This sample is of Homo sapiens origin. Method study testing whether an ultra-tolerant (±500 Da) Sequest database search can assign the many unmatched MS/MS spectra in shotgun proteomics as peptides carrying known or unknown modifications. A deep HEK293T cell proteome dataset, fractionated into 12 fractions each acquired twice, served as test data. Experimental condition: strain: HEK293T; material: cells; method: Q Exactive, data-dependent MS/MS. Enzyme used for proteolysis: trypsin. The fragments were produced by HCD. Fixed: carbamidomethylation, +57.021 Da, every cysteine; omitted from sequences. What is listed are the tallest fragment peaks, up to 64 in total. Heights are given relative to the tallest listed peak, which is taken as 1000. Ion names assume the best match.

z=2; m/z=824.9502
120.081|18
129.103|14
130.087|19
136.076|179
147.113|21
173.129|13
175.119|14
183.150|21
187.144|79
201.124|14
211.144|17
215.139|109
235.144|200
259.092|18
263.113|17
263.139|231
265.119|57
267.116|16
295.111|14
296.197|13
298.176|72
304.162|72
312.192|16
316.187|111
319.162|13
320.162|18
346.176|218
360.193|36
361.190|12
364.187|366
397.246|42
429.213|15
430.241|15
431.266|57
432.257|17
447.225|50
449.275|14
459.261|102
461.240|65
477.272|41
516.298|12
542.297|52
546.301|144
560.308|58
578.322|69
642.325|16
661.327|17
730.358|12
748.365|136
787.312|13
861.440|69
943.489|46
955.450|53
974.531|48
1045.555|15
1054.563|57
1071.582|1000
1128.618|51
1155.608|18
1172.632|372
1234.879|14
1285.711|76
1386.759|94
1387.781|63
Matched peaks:
  129.103 y1-H2O+
  130.087 y1-NH3+
  136.076 Y immonium
  147.113 y1+
  173.129 LS-CO internal
  183.150 PL-CO internal
  187.144 TI-CO internal
  201.124 LS internal
  211.144 PL internal
  215.139 TI internal
  235.144 a2+
  263.139 b2+
  265.119 YT internal
  298.176 TIT-H2O internal
  312.192 ITP internal
  316.187 TIT internal
  346.176 b3-H2O+
  364.187 b3+
  432.257 y3+
  449.275 a4+
  459.261 b4-H2O+
  477.272 b4+
  546.301 y4+
  560.308 b5-H2O+
  578.322 b5+
  661.327 y5+
  730.358 y6-H2O+
  748.365 y6+
  861.440 y7+
  974.531 y8+
  1054.563 y9-NH3+
  1071.582 y9+
  1155.608 y10-NH3+
  1172.632 y10+
  1285.711 y11+
  1386.759 y12+
Potential peptides:
#1 VYTITPLLSDNREK: almost certain
Modifications: none | Calculated monoisotopic mass: 1647.8832 Da | Error: +1.6 ppm | Share of listed intensity explained: 83% | Taxon: Homo sapiens | Residues the ladder does not order: V1-Y2, R12-E13